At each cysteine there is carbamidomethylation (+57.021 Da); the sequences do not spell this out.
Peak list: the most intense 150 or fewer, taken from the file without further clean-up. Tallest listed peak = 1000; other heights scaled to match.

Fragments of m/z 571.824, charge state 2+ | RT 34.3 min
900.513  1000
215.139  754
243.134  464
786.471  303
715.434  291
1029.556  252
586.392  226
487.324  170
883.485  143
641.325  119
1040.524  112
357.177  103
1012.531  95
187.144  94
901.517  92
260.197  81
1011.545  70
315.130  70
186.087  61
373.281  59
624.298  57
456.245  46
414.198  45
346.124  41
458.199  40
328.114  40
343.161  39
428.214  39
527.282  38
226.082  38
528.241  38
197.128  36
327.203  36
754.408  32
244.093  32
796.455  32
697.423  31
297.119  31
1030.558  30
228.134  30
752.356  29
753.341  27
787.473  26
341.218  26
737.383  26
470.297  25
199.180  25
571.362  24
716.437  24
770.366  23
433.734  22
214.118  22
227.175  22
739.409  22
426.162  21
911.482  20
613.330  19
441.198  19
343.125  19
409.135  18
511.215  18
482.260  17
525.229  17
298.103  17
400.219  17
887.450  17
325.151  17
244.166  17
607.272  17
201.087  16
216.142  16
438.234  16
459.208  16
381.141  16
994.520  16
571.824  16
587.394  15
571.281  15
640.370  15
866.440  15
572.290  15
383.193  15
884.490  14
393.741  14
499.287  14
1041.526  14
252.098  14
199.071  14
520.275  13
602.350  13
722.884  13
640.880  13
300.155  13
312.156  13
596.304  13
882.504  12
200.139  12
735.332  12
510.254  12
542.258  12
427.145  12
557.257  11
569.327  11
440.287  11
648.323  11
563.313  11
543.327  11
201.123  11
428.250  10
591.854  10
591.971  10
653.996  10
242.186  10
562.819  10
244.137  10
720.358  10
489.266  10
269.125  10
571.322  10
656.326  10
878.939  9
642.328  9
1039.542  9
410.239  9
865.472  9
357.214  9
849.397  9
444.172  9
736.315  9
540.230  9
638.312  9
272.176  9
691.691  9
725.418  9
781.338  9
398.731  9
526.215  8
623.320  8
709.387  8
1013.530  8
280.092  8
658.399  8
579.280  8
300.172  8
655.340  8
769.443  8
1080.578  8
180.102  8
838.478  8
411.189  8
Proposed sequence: LENAEVNLIK (0.99)
Modified residues: none
Intensity explained: 76%
Bond coverage: 8 of 9
Taxon: Chaetomium thermophilum
Fragment matches:
* 186.09 = int NA
* 199.18 = int LI-CO
* 200.14 = int NL-CO
* 201.09 = int AE
* 214.12 = int VN
* 215.14 = a2
* 216.14 = a2 iso1
* 226.08 = int EN-H2O
* 227.18 = int LI
* 228.13 = int NL
* 242.19 = y2-H2O
* 243.13 = b2
* 244.09 = int EN
* 244.14 = b2 iso1
* 260.20 = y2
* 297.12 = int ENA-H2O
* 300.16 = int AEV
* 315.13 = int ENA
* 325.15 = int EVN-H2O
* 327.20 = int VNL
* 341.22 = int NLI
* 343.16 = int EVN
* 357.18 = b3
* 373.28 = y3
* 393.74 = y7 2+
* 400.22 = a4
* 411.19 = b4-NH3
* 414.20 = int NAEV
* 428.21 = b4
* 440.29 = int VNLI
* 444.17 = int ENAE
* 456.25 = int EVNL
* 470.30 = y4-NH3
* 487.32 = y4
* 540.23 = b5-NH3
* 557.26 = b5
* 562.82 = precursor-H2O 2+
* 563.31 = precursor-NH3 2+
* 571.82 = precursor 2+
* 586.39 = y5
* 587.39 = y5 iso1
* 638.31 = b6-H2O
* 656.33 = b6
* 697.42 = y6-H2O
* 715.43 = y6
* 716.44 = y6 iso1
* 752.36 = b7-H2O
* 753.34 = b7-NH3
* 769.44 = y7-NH3
* 770.37 = b7
* 786.47 = y7
* 787.47 = y7 iso1
* 882.50 = y8-H2O
* 883.49 = y8-NH3
* 884.49 = y8-NH3 iso1
* 900.51 = y8
* 901.52 = y8 iso1
* 1011.55 = y9-H2O
* 1012.53 = y9-NH3
* 1013.53 = y9-NH3 iso1
* 1029.56 = y9
* 1030.56 = y9 iso1

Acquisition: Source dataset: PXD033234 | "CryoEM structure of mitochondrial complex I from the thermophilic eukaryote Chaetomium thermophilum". Origin (species): Thermochaetoides thermophila. Sample conditions: material: purified mitochondrial complex I. Digestion protease: trypsin. Fragmentation was carried out by HCD, with Orbitrap Fusion Lumos as the instrument.